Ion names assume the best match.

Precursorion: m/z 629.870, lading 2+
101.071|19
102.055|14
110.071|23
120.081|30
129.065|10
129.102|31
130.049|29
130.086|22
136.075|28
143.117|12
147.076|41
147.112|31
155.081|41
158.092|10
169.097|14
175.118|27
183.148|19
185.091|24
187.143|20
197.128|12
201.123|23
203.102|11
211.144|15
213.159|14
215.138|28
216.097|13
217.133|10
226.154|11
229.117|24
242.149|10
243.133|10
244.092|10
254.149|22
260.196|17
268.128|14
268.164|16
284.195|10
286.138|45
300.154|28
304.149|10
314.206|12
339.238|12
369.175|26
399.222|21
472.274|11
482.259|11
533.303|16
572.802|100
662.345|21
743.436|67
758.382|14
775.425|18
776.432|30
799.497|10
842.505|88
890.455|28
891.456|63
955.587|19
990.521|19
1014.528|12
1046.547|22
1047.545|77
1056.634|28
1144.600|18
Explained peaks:
175.118 y1 +R
533.303 y5
743.436 y7 +LP
842.505 y8 +V
955.587 y9 +I
1056.634 y10 +T
203.102 b2 +TT
304.149 b3 +T
158.092 y1-NH3
185.091 b2-H2O
286.138 b3-H2O
399.222 b4-H2O
314.206 int(TIV)
Possible peptides:
* TTTIVLPISGTR | 0.99
Elemental formula: C55H99N15O18; Calculated mass: 1257.7293 Da; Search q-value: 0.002; Protein: Uncharacterized protein LOC116303314 (LOC116303314, A0A6P8IP87); Measured neutral mass: 1257.725 Da

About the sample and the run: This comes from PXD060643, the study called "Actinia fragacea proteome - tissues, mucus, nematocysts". organism=Actinia fragacea. Experimental condition: extract: SDT buffer protein extract, trypsin digest. The proteins had been digested by trypsin. MS instrument: Q Exactive HF | fragmentation: HCD.